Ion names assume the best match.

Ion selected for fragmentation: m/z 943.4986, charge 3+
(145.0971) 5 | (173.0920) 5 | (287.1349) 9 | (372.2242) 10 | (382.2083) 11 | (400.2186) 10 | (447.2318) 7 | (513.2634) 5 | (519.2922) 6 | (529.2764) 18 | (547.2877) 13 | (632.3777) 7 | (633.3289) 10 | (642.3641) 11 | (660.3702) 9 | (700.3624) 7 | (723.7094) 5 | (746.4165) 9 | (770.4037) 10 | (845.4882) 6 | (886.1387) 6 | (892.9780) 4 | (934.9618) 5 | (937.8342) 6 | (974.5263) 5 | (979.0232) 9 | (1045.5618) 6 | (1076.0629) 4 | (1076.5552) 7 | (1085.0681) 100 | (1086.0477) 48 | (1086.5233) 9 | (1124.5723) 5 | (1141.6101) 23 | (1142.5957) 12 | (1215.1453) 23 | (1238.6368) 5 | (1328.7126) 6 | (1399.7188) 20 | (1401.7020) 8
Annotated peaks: 447.23 = y5, 633.33 = y7, 746.42 = y8, 845.49 = y9, 974.53 = y10, 1045.56 = y11, 1399.72 = y14, 700.36 = y14++, 892.98 = y17++, 979.02 = y19++, 1085.07 = y21++, 1141.61 = y22++, 1215.15 = y23++, 1328.71 = y26++, 886.14 = y26+++, 173.09 = b2, 287.13 = b4, 400.22 = b5, 547.29 = b6, 660.37 = b7, 1076.06 = y21-H2O++, 1076.56 = y21-NH3++, 382.21 = b5-H2O, 529.28 = b6-H2O, 642.36 = b7-H2O, 145.10 = a2, 372.22 = a5, 519.29 = a6, 632.38 = a7, 513.26 = int. PDTAK
Plausible peptides: {"TAGGLFLPDTAKEKPQEAEVISVGTGGR": "near certain, 99%"}
Modifications: none | Formula: C123H202N34O42 | Monoisotopic mass: 2827.4716 Da | Backbone bonds with an ion: 14 of 27 | Protein: Co-chaperonin GroES (groES, B2UKV7) | Location: 22-49 | Species: Akkermansia muciniphila | Measured neutral mass: 2827.474 Da | Residues whose order the peaks leave open: T1-A2, P8-D9, T10-A11, K12-K14, P15-E17, S22-V23, G24-R28

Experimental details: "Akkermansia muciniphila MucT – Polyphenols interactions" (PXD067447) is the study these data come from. Organism(s): Akkermansia muciniphila ATCC BAA-835. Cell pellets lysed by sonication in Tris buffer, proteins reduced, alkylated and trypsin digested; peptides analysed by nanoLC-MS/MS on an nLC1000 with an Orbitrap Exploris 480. The sample was digested using trypsin. The fragmentation method was HCD, and the measurements were made on Orbitrap Exploris 480.